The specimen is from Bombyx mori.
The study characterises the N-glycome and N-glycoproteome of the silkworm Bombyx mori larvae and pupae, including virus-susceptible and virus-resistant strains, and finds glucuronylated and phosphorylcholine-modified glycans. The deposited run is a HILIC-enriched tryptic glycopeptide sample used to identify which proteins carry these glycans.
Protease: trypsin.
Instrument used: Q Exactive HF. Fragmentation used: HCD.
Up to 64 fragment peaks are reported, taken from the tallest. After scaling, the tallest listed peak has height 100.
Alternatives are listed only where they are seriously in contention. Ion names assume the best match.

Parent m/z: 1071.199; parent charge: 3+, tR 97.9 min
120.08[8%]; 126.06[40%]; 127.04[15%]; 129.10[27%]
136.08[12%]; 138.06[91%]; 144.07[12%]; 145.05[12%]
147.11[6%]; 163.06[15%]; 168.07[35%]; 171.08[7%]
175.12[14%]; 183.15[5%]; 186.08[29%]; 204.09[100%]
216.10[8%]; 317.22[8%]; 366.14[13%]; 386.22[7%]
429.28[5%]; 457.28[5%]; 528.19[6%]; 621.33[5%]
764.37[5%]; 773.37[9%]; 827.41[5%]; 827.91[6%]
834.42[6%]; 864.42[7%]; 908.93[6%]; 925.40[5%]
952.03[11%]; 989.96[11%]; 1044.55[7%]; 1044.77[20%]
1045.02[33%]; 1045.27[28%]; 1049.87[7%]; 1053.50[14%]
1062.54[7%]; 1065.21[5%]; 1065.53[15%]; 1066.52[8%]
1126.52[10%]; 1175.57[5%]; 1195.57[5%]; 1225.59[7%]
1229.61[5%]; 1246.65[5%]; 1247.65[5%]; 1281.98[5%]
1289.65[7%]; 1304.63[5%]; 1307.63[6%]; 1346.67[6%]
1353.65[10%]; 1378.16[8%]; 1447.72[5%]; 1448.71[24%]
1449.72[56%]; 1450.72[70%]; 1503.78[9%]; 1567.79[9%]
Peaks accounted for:
1450.72  y12-NH3 M+1
1449.72  y12-NH3
129.10  y1-H2O
1448.71  y12-H2O
1065.53  b10
136.08  imm. Y
1353.65  y11
1126.52  y9
1567.79  y13
1503.78  y13-CH4SO
773.37  b14 2+
120.08  imm. F
1378.16  y24 2+
1289.65  y11-CH4SO
1049.87  parent-CH4SO 3+
864.42  b16-H2O 2+
1225.59  y10
147.11  y1
1307.63  b12
834.42  y7
764.37  b14-H2O 2+
1065.21  parent-H2O 3+
457.28  b4
1304.63  y23 2+
429.28  a4
Peptide matches: {"KSQIFSTASDNQHTVTIQVYEGERPM[Oxidation]TK": 0.90}
Theoretical neutral mass: 3210.5615 Da
Matched intensity: 35%
Bonds covered: 11 of 27
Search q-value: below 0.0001
Neutral mass: 3210.575 Da